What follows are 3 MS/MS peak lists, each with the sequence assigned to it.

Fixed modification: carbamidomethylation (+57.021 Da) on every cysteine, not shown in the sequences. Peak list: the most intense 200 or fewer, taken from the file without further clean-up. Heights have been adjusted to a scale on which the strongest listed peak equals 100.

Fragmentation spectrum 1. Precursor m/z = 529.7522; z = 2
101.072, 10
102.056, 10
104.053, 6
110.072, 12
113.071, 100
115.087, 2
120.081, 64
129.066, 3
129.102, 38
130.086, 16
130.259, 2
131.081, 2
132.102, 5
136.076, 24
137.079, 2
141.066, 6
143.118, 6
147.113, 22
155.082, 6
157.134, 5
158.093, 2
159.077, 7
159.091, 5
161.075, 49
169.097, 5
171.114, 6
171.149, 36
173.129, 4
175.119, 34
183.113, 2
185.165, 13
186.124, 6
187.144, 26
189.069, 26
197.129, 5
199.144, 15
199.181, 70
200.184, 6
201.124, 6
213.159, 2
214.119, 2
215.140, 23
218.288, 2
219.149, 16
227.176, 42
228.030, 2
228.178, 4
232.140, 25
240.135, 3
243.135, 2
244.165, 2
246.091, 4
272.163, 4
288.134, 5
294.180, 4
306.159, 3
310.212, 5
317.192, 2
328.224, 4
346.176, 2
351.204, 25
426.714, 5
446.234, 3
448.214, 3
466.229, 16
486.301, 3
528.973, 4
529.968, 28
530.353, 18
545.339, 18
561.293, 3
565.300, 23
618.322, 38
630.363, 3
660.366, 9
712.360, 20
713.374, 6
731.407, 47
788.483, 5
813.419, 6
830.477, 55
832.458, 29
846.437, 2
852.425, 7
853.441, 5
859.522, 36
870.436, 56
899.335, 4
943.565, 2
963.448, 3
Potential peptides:
1) GMGTFVDGFK [near certain, 99%]
Modifications: none
Theoretical neutral mass: 1057.4903 Da
Mass error: -0.4 ppm
Explained intensity: 30%
Precursor neutral mass: 1057.490 Da
Residues whose order the peaks leave open: G1-M2
Peak annotations:
y1	147.113
y2	294.180
y3	351.204
y4	466.229
y5	565.300
y6	712.360
y7	813.419
y8	870.436
b2	189.069
b3	246.091
y1-H2O	129.102
y1-NH3	130.086
y4-H2O	448.214
y8-H2O	852.425
y8-H2O++	426.714
a2	161.075
immonium M	104.053
immonium F	120.081

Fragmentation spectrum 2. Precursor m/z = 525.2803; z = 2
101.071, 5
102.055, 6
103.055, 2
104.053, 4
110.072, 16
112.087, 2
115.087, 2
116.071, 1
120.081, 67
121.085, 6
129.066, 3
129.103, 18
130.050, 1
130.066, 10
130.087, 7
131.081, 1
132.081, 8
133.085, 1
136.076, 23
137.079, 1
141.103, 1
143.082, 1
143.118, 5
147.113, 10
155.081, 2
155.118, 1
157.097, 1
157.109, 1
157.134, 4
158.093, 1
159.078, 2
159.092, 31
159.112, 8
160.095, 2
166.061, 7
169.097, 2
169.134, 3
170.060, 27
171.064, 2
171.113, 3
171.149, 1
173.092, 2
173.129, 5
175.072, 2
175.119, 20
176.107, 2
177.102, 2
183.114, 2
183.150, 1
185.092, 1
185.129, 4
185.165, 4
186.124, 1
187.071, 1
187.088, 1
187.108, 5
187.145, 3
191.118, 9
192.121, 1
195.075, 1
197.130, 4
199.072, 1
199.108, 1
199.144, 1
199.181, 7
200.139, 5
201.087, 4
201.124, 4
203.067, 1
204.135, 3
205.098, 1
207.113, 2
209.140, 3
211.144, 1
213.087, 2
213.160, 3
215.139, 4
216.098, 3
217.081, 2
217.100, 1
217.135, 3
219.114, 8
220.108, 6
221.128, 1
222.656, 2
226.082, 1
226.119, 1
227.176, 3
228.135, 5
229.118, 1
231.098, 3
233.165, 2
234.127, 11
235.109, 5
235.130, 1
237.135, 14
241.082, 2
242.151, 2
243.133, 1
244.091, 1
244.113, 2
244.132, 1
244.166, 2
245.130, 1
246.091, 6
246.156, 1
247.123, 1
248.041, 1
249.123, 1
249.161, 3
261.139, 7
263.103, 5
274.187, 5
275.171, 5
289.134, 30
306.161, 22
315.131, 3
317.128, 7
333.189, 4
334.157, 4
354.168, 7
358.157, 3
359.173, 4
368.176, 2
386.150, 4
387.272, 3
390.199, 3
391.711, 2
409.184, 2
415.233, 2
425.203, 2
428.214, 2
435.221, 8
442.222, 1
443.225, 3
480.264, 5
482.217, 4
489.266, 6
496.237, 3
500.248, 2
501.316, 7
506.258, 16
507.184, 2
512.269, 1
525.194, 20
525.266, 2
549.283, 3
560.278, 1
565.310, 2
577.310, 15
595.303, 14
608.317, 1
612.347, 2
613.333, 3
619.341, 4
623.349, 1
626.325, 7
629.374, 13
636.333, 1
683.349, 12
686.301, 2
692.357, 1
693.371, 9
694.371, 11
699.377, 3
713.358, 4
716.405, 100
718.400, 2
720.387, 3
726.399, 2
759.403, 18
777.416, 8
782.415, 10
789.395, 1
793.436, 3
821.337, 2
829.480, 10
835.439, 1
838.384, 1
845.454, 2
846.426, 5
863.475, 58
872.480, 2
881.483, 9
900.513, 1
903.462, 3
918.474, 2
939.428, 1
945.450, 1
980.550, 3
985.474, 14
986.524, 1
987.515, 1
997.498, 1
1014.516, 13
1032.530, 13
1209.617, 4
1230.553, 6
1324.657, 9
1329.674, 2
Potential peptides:
1) WFSQNIVR [near certain, 99%]
Modifications: none
Theoretical neutral mass: 1048.5454 Da
Mass error: +0.6 ppm
Explained intensity: 31%
Precursor neutral mass: 1048.546 Da
Residues whose order the peaks leave open: none
Peak annotations:
y1	175.119
y2	274.187
y3	387.272
y4	501.316
y5	629.374
y6	716.405
y7	863.475
b2	334.157
y1-H2O	157.109
y1-NH3	158.093
y5-NH3	612.347
y6-NH3	699.377
a2	306.161
internal SQNI	443.225
immonium Q	101.071
immonium R-NH3	112.087
immonium F	120.081
immonium W	159.092
immonium F M+1	121.085
immonium W M+1	160.095

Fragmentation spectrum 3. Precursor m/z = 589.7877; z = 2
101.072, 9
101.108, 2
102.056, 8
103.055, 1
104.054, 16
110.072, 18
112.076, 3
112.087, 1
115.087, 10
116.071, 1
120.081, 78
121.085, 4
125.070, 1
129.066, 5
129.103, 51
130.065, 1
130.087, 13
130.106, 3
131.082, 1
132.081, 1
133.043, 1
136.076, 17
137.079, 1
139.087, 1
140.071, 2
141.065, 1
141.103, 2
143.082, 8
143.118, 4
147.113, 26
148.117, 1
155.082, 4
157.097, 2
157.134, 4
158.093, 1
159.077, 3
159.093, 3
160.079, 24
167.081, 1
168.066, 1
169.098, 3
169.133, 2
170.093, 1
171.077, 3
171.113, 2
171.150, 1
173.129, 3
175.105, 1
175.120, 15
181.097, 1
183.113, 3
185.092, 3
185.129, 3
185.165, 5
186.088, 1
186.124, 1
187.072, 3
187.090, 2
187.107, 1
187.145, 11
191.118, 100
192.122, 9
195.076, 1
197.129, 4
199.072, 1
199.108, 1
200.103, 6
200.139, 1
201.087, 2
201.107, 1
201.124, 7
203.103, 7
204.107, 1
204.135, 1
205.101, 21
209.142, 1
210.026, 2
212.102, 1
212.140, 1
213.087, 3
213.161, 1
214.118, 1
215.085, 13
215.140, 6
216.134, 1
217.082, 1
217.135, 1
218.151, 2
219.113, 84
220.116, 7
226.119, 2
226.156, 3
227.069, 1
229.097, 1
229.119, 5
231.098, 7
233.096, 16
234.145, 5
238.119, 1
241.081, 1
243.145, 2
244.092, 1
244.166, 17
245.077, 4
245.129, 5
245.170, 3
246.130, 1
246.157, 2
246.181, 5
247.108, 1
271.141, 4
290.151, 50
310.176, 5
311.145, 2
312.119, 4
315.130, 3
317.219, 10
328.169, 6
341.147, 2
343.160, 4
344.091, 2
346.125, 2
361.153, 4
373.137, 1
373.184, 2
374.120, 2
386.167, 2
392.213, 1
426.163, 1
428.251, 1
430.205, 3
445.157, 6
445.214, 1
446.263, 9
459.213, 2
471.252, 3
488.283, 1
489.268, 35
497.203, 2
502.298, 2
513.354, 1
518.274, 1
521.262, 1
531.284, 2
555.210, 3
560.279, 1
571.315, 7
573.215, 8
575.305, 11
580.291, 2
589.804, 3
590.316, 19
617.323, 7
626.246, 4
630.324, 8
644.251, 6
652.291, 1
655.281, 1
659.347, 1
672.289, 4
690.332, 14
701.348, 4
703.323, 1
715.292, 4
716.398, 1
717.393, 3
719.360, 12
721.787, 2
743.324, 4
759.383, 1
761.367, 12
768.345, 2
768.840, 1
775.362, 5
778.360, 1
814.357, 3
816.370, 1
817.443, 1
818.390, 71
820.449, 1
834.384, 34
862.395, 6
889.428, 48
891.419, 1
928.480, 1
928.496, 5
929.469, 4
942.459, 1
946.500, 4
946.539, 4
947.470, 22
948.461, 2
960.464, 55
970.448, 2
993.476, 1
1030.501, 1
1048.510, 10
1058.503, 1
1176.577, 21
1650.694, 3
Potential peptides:
1) AFAAGADEEAVK [near certain, 99%]
Modifications: none
Theoretical neutral mass: 1177.5615 Da
Mass error: -0.6 ppm
Explained intensity: 53%
Precursor neutral mass: 1177.561 Da
Residues whose order the peaks leave open: A1-F2
Peak annotations:
y1	147.113
y2	246.181
y3	317.219
y4	446.263
y5	575.305
y6	690.332
y7	761.367
y8	818.390
y9	889.428
y9++	445.214
y10	960.464
b2	219.113
b3	290.151
y1-H2O	129.103
y1-NH3	130.087
y4-H2O	428.251
y10-H2O	942.459
a2	191.118
internal AG-CO	101.072
internal AA-CO	115.087
internal AG	129.066
internal AA	143.082
internal AV-CO	143.118
internal AD-CO	159.077
internal AV	171.113
internal AD	187.072
internal AAG	200.103
internal EA	201.087
internal DE-CO	217.082
internal DE-H2O	227.069
internal GAD	244.092
internal DE	245.077
internal AAGA	271.141
internal AGAD	315.130
internal GADE	373.137
internal DEE	374.120
internal ADEE	445.157
immonium K	101.108
immonium E	102.056
immonium F	120.081
immonium F M+1	121.085
y1-H2O M+1	130.106
y1 M+1	148.117
a2 M+1	192.122
internal AAG M+1	201.107
b2 M+1	220.116

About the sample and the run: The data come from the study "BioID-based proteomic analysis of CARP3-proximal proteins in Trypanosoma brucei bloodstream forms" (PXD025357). The analysed material came from Trypanosoma brucei. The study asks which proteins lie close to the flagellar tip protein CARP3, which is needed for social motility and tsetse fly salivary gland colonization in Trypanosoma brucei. The proteins were cleaved with trypsin. Spectra from Q Exactive. Processing: isotope clusters collapsed and converted to charge 1; other peaks left as measured.